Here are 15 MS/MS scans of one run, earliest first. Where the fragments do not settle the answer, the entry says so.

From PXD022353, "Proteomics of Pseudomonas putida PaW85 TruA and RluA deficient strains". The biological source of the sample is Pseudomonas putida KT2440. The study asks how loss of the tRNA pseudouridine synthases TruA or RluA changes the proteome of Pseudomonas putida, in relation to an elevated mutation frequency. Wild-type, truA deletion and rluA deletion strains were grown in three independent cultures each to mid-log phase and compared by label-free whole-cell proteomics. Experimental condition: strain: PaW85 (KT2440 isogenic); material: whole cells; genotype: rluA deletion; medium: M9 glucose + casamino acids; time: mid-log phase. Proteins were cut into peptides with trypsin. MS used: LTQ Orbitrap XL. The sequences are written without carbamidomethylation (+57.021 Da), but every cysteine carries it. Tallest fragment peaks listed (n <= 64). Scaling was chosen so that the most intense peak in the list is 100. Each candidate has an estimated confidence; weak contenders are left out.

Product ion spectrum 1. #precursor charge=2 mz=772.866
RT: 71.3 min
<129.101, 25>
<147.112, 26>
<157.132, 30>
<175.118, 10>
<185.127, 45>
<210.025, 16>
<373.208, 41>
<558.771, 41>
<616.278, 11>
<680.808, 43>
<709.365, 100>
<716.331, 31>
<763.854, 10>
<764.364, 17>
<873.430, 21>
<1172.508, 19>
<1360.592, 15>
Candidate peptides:
- LAEDGWNTREPEK | very likely, 90%
Annotation: 129.101 is y1-H2O, 147.112 is y1, 157.132 is a2, 185.127 is b2, 373.208 is y3, 558.771 is y9 2+, 616.278 is y10 2+, 680.808 is y11 2+, 716.331 is y12 2+, 763.854 is p-H2O 2+, 764.364 is p-NH3 2+, 873.430 is y7, 1172.508 is b10, 1360.592 is y11

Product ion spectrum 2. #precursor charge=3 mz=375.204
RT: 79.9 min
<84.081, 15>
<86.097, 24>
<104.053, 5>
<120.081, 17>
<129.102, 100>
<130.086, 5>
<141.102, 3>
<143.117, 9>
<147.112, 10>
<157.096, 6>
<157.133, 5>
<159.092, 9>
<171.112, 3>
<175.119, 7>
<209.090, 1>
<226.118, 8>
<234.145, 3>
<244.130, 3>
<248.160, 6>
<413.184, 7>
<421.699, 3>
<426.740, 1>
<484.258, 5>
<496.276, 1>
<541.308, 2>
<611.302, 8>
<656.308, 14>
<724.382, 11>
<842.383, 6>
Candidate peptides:
- GVDKIDFTTK | near certain, 99%
Annotation: 84.081 is immonium K-NH3, 86.097 is immonium L/I, 120.081 is immonium F, 129.102 is a2, 130.086 is y1-NH3, 147.112 is y1, 157.096 is b2, 244.130 is a3, 248.160 is y2, 426.740 is y7 2+, 484.258 is y8 2+, 496.276 is y4, 611.302 is y5, 724.382 is y6

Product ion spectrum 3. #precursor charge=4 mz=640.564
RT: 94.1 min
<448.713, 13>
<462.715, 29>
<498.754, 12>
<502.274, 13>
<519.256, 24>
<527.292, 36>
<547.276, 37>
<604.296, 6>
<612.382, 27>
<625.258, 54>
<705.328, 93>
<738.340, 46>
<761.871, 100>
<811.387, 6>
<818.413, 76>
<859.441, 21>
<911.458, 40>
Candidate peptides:
- KDEDHLWLISDNPHNKDQQAR | near certain, 99%
Annotation: 462.715 is b7 2+, 498.754 is y8 2+, 502.274 is y4, 519.256 is b8 2+, 547.276 is y9 2+, 604.296 is y10 2+, 625.258 is b5, 705.328 is y12 2+, 738.340 is b6, 761.871 is y13 2+, 818.413 is y14 2+, 859.441 is y7, 911.458 is y15 2+

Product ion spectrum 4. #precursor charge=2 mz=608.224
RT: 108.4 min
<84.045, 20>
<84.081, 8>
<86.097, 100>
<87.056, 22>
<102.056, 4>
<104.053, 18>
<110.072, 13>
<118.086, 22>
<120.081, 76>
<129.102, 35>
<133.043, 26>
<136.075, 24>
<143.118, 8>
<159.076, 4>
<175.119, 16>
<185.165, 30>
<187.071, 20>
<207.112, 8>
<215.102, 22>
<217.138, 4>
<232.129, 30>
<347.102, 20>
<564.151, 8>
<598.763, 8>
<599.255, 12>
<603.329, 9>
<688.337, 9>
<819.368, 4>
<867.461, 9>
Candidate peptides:
- GECGCGESFNV | near certain, 99%
Annotation: 84.045 is immonium E-H2O, 87.056 is immonium N, 102.056 is immonium E, 118.086 is y1, 120.081 is immonium F, 133.043 is immonium C(cam), 159.076 is a2, 187.071 is b2, 215.102 is y2-NH3, 232.129 is y2, 347.102 is b3, 564.151 is b5

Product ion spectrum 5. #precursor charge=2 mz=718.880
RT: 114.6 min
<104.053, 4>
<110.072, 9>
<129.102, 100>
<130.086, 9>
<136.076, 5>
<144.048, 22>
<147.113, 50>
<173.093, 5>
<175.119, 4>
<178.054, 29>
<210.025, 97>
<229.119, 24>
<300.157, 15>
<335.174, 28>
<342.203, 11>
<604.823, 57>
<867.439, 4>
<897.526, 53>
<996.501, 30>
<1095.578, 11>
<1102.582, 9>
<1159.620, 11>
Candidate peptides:
- LDIVENRYVGMK | near certain, 99%
Annotation: 104.053 is immonium M, 129.102 is y1-H2O, 130.086 is y1-NH3, 136.076 is immonium Y, 147.113 is y1, 229.119 is b2, 335.174 is y3, 342.203 is b3, 604.823 is y10 2+, 867.439 is y7, 996.501 is y8, 1095.578 is y9, 1102.582 is b9, 1159.620 is b10

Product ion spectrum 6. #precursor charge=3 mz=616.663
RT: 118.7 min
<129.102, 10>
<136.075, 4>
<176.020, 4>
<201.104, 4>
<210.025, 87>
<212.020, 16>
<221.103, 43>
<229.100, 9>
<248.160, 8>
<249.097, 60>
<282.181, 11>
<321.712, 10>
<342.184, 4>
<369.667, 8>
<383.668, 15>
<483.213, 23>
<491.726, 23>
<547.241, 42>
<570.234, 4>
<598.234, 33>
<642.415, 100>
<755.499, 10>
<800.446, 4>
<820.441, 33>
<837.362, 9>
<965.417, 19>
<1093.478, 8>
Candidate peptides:
- (pyro)-QHPDHPAAQQLPLALTK | near certain, 99%
Annotation: 129.102 is y1-H2O, 221.103 is a2, 248.160 is y2, 249.097 is b2, 282.181 is PLA internal, 321.712 is y6 2+, 383.668 is b7 2+, 483.213 is b9 2+, 547.241 is b10 2+, 598.234 is b5, 642.415 is y6, 755.499 is y7, 800.446 is y15 2+, 837.362 is b8, 965.417 is b9, 1093.478 is b10

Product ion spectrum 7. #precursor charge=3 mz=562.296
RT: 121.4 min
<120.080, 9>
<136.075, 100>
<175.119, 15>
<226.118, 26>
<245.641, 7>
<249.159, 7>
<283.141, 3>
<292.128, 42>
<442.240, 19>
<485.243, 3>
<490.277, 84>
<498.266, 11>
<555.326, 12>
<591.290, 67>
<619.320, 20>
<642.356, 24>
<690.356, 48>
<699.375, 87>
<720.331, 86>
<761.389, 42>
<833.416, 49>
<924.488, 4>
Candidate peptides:
- RGLDLSGPQAAEPAFR | near certain, 99%
Annotation: 120.080 is immonium F, 175.119 is y1, 226.118 is PQ internal, 245.641 is y4 2+, 283.141 is GPQ internal, 442.240 is b4, 485.243 is y9-NH3 2+, 490.277 is y4, 498.266 is b10 2+, 555.326 is b5, 619.320 is y5, 642.356 is b6, 690.356 is y6, 699.375 is b7, 761.389 is y7, 924.488 is b9
Probably co-isolated: AGYLEGMVER [z=2] - 292.128 is b3, 591.290 is y5, 720.331 is y6, 833.416 is y7

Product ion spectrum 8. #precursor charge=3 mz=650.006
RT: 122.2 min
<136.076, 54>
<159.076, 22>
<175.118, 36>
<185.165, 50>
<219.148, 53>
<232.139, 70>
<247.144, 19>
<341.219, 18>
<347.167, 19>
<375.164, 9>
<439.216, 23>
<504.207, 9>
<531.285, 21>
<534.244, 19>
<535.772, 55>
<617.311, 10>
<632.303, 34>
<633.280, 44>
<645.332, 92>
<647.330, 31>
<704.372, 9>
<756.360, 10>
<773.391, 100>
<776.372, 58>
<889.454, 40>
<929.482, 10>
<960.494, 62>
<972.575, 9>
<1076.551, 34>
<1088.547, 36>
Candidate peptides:
- VFGAKPGAYGAGVQNAIDGR | very likely, 90%
Annotation: 136.076 is immonium Y, 175.118 is y1, 219.148 is a2, 232.139 is y2, 247.144 is b2, 347.167 is y3, 531.285 is y5, 645.332 is y6, 756.360 is y7-NH3, 773.391 is y7, 929.482 is y9, 1076.551 is b12
Probably co-isolated: IVQALELCAQR [z=2] - 341.219 is b3, 534.244 is y4, 647.330 is y5, 776.372 is y6, 889.454 is y7, 960.494 is y8, 1088.547 is y9

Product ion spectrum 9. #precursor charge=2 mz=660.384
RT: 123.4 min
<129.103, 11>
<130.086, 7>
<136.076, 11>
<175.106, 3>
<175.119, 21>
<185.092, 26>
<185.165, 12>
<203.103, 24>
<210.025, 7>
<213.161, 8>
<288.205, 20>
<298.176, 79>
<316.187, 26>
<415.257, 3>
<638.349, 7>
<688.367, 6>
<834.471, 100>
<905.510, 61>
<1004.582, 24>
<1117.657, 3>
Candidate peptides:
- TTLVAPVTGYVAK | very likely, 90%
Annotation: 129.103 is y1-H2O, 130.086 is y1-NH3, 136.076 is immonium Y, 175.106 is a2, 185.092 is b2-H2O, 185.165 is LV-CO internal, 203.103 is b2, 213.161 is LV internal, 298.176 is b3-H2O, 316.187 is b3, 415.257 is b4, 638.349 is y6, 834.471 is y8, 905.510 is y9, 1004.582 is y10, 1117.657 is y11

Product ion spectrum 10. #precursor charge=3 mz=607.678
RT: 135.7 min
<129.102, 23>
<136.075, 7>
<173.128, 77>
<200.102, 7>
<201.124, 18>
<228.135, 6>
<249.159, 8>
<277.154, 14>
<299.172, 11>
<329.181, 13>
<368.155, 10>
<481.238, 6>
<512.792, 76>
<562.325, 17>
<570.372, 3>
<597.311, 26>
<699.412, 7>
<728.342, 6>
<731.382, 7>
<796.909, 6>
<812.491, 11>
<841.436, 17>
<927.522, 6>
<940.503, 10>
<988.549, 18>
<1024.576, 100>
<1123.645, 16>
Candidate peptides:
- SIQAQGIVPDIEVRPAK | near certain, 99%
Annotation: 129.102 is y1-H2O, 173.128 is a2, 200.102 is QA internal, 201.124 is b2, 299.172 is QGI internal, 329.181 is b3, 512.792 is y9 2+, 562.325 is y10 2+, 570.372 is y5, 699.412 is y6, 812.491 is y7, 927.522 is y8, 1024.576 is y9, 1123.645 is y10

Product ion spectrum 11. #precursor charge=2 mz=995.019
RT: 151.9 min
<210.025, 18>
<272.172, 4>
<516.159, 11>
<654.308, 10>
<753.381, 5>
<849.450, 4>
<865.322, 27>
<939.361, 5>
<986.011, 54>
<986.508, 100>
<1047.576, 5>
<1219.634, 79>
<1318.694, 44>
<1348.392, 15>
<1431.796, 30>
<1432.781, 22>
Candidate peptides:
- QEDGKLVGDVVYETALPR | very likely, 90%
Annotation: 272.172 is y2, 654.308 is b6-NH3, 753.381 is b7-NH3, 849.450 is y7, 986.011 is p-H2O 2+, 986.508 is p-NH3 2+, 1047.576 is y9, 1219.634 is y11, 1318.694 is y12, 1431.796 is y13

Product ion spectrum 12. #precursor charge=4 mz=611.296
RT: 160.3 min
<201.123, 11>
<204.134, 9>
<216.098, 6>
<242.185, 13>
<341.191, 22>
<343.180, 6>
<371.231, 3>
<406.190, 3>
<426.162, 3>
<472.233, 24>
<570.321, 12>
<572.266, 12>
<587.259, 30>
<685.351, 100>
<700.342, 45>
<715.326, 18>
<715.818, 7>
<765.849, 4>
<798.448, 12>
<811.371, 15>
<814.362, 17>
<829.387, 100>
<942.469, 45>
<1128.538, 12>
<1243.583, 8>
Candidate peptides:
- LKEAGADINTGEDWIELDMHGK | near certain, 99%
Annotation: 204.134 is y2, 216.098 is NT internal, 242.185 is b2, 341.191 is y3, 343.180 is b7 2+, 371.231 is b3, 406.190 is y7-H2O 2+, 472.233 is y4, 570.321 is b6, 587.259 is y5, 685.351 is b7, 700.342 is y6, 715.326 is y12 2+, 765.849 is y13 2+, 798.448 is b8, 811.371 is y7-H2O, 814.362 is y14-NH3 2+, 829.387 is y7, 942.469 is y8, 1128.538 is y9, 1243.583 is y10

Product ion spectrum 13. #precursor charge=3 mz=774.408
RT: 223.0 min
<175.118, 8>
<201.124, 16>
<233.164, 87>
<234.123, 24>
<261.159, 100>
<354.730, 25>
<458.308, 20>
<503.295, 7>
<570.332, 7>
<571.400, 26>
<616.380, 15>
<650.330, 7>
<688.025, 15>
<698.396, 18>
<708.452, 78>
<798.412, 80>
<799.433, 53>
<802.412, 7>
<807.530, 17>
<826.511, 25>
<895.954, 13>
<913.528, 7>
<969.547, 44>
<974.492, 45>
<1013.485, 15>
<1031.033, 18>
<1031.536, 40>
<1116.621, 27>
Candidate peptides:
- IFISAGEHDMADNIVHIVLAR | very likely, 90%
Annotation: 175.118 is y1, 201.124 is IS internal, 233.164 is a2, 261.159 is b2, 354.730 is y6 2+, 458.308 is y4, 571.400 is y5, 708.452 is y6, 802.412 is y14 2+, 807.530 is y7, 974.492 is y18 2+, 1031.033 is y19 2+, 1031.536 is y19 2+ isotope

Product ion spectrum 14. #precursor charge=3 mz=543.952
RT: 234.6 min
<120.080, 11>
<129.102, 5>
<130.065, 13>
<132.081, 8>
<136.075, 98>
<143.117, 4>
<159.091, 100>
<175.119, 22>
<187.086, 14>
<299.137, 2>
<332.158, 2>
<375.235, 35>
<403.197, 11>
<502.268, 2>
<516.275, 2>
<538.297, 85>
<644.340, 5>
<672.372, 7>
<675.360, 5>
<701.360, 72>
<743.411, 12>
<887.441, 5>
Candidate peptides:
- VPFSAIGAWYYSLR | toss-up, 50%
- VPFSALGAWYYSLR | toss-up, 50%
The sequence fits with Ile and with Leu.
Annotation for the first candidate: 120.080 is immonium F, 136.075 is immonium Y, 159.091 is immonium W, 175.119 is y1, 332.158 is PFS internal, 375.235 is y3, 403.197 is PFSA internal, 502.268 is b5, 538.297 is y4, 672.372 is b7, 701.360 is y5, 743.411 is b8, 887.441 is y6

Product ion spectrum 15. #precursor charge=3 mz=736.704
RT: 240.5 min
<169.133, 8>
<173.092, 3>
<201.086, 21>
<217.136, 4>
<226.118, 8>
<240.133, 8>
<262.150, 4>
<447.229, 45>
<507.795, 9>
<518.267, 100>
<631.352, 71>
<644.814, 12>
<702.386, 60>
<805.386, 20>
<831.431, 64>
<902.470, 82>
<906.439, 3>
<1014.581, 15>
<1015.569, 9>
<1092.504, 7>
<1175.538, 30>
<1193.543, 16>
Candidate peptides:
- LMGEQFVTGETIAEALANASR | near certain, 99%
Annotation: 173.092 is AE-CO internal, 201.086 is AE internal, 217.136 is a2, 262.150 is y2, 447.229 is y4, 518.267 is y5, 631.352 is y6, 702.386 is y7, 805.386 is b7, 831.431 is y8, 902.470 is y9, 906.439 is b8, 1092.504 is b10, 1175.538 is b11-H2O, 1193.543 is b11